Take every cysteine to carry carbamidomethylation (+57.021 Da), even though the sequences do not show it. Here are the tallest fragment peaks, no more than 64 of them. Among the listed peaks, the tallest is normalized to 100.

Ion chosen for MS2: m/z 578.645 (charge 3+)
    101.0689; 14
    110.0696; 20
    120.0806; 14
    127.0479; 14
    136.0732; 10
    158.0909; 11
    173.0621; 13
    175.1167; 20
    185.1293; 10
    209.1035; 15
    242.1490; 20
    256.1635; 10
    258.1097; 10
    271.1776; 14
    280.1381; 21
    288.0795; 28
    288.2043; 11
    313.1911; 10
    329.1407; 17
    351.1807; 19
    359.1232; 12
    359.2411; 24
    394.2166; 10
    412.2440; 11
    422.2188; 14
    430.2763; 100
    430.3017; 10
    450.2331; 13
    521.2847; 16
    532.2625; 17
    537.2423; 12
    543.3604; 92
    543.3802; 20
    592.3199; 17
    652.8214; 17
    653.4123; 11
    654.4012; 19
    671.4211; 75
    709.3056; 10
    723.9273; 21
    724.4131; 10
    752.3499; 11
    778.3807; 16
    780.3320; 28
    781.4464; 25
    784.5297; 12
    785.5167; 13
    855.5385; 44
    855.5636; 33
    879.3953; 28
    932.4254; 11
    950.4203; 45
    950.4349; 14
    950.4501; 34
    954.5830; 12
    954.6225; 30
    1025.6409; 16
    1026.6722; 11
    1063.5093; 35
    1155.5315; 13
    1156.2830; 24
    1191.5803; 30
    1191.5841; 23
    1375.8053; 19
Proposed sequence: GDDAAAAHAVALQIAALR (confidence 99%)
Mods: none
Theoretical neutral mass: 1732.9220 Da
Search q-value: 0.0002
Precursor neutral mass: 1732.913 Da
Stretches of unproven order: G1-D2, A5-H8
Annotated peaks:
- Imm-H, 110.0696
- y1-NH3, 158.0909
- y1, 175.1167
- internal AL, 185.1293
- internal AH, 209.1035
- internal LQ, 242.1490
- internal IAA, 256.1635
- internal DAA, 258.1097
- y2-NH3, 271.1776
- internal AAH, 280.1381
- b3, 288.0795
- y2, 288.2043
- b4, 359.1232
- y3, 359.2411
- y4, 430.2763
- b12++, 532.2625
- y5, 543.3604
- b14++, 652.8214
- y6-NH3, 654.4012
- y6, 671.4211
- y15++, 723.9273
- b9, 780.3320
- y16++, 781.4464
- y8, 855.5385
- b10, 879.3953
- b11-H2O, 932.4254
- b11, 950.4349
- y9, 954.6225
- y10, 1025.6409
- b12, 1063.5093
- b13, 1191.5803
- y14, 1375.8053

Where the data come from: The sample: organism: Mycobacterium bovis BCG; medium: Sauton medium; extract: SDS-PAGE gel band, in-gel trypsin digest. Proteolysis was carried out with trypsin. These spectra were measured on TripleTOF 5600.